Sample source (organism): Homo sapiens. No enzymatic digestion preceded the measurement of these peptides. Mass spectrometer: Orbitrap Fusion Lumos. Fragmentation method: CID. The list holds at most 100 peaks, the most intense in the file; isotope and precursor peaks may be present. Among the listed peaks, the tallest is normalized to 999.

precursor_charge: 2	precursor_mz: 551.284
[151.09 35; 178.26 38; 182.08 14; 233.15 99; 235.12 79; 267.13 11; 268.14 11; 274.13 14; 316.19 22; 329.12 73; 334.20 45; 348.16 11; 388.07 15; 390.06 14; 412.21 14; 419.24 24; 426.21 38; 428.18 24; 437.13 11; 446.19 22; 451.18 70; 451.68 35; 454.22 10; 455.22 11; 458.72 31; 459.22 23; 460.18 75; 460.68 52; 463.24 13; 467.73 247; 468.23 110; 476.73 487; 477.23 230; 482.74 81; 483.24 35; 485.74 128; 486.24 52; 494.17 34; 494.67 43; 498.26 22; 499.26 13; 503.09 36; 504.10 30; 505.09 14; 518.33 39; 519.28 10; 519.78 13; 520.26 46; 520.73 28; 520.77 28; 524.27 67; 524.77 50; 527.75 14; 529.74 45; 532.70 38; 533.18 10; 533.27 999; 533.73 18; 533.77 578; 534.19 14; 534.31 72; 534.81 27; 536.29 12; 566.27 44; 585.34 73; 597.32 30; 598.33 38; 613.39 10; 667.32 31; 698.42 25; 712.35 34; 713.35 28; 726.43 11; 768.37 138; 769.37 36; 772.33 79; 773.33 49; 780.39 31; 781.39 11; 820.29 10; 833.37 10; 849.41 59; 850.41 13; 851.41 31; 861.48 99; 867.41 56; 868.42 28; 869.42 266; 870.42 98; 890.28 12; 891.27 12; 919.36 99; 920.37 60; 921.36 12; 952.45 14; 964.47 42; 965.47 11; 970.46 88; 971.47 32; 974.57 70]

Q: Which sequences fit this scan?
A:
1) RYVM(ox)TTTTL	almost certain

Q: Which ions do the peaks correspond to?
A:
476.73	b8-H2O++
869.42	b7
477.23	b8-H2O++ isotope
768.37	b6
485.74	b8++
233.15	y2
870.42	b7 isotope
970.46	b8
486.24	b8++ isotope
334.20	y3
566.27	b4
426.21	b7-H2O++
769.37	b6 isotope
971.47	b8 isotope
667.32	b5
851.41	b7-H2O
419.24	b3
316.19	y3-H2O
952.45	b8-H2O
536.29	y5
348.16	internal VM(ox)T
519.28	parent-CH4SO++

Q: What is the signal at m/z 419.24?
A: The peak at m/z 419.24 is assigned to b3, which represents the first 3 residues (RYV), charge 1+.

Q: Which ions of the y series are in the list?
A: y2, y3 and y5.

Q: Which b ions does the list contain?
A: b3, b4, b5, b6, b7 and b8.